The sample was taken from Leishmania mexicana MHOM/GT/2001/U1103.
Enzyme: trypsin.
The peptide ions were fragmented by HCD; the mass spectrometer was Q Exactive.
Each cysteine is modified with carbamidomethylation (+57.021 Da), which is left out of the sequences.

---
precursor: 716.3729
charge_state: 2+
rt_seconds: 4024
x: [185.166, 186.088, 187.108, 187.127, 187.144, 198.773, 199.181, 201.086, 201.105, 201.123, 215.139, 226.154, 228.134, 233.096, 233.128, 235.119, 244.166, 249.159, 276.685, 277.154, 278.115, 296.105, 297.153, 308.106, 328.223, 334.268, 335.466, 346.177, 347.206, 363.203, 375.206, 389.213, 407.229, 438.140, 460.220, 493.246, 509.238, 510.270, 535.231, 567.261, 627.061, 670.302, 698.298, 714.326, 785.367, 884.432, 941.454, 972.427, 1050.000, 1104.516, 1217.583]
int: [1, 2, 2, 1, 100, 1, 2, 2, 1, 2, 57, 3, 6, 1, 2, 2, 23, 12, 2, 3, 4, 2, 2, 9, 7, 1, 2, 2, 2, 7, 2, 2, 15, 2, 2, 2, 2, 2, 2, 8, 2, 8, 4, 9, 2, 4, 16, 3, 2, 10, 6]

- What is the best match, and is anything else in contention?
  #1 TLLYGGIFCYPK [99%]

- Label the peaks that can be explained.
  187.144  a2+
215.139  b2+
244.166  y2+
941.454  y8+
407.229  y3+
249.159  int. LY-CO
1104.516  y9+
714.326  y5+
308.106  int. FC
567.261  y4+
328.223  b3+
228.134  int. GGI
278.115  int. YGG
884.432  y7+
226.154  y2-H2O+
277.154  int. LY

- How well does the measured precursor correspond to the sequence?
  Referenced to the computed m/z of 716.3707, the error is +3.1 ppm.

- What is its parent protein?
  fructose-bisphosphatase (LMXM_04_1160, E9AK97), residues 228 to 239.